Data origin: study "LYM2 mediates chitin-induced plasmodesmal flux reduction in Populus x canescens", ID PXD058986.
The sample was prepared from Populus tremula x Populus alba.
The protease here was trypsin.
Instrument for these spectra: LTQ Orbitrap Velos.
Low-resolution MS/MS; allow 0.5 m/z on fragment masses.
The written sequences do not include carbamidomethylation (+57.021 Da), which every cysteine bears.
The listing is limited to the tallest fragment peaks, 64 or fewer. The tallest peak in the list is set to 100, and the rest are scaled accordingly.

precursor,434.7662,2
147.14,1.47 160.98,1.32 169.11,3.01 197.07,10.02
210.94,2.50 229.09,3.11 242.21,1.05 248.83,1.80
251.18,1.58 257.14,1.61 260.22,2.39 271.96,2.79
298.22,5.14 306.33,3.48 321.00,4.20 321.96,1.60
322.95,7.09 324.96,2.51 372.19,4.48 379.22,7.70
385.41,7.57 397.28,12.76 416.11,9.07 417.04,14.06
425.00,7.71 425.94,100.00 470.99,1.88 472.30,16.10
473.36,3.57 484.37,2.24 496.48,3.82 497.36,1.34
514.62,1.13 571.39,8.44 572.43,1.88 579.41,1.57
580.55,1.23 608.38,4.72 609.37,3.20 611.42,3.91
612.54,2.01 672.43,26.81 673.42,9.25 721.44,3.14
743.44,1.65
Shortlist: {"SAILSHLK": 0.95}
Mods: none | Theoretical neutral mass: 867.5178 Da | Intensity explained: 48% | Backbone bonds with an ion: 3 of 7
Ion assignments: 260.22 [y2], 379.22 [y3-H2O], 385.41 [b4], 397.28 [y3], 425.94 [parent-H2O(2+)], 472.30 [b5], 473.36 [b5 M+1], 484.37 [y4]